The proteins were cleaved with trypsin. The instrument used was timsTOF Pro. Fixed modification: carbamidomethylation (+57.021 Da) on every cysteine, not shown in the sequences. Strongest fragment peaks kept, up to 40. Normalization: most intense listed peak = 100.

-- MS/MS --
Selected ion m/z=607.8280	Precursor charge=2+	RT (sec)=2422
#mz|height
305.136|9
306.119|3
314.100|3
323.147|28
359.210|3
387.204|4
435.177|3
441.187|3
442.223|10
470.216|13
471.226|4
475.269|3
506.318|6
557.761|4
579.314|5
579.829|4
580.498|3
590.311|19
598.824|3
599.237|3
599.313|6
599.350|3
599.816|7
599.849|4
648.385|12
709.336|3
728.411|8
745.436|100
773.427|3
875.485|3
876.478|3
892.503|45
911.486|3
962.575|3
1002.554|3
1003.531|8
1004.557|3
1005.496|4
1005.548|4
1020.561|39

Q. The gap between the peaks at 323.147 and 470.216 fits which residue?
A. For a gap of 147.069, the match is phenylalanine (F), with residue mass 147.068.

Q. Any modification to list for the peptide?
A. No, nothing to report.

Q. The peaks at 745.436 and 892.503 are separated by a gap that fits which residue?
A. They sit 147.067 apart, and that matches phenylalanine (F) (residue mass 147.068).

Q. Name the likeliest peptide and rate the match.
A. {"GHQFPAAFLAR": 0.99}

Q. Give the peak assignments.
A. b3-H2O at 305.136; b3-NH3 at 306.119; b3 at 323.147; internal-FPAA at 387.204; a4 at 442.223; b4 at 470.216; y10²⁺ at 579.314; parent-H2O²⁺ at 598.824; parent-NH3²⁺ at 599.313; parent-NH3²⁺+i at 599.816; y6 at 648.385; b7 at 709.336; y7-NH3 at 728.411; y7 at 745.436; y8-NH3 at 875.485; y8 at 892.503; y9-NH3 at 1003.531; y9 at 1020.561

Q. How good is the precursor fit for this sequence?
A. Against the calculated m/z of 607.8251, the error is +4.8 ppm.

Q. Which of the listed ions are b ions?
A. b3, b4 and b7.

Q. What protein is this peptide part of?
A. Cytosol aminopeptidase domain-containing protein (EDS130_LOCUS425, A0A813MM27, Adineta ricciae), residues 467 to 477 (other genes whose proteins hold it: 6).

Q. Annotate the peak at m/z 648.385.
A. The peak at m/z 648.385 is the ion y6, which here means the last 6 residues (AAFLAR), charge 1+.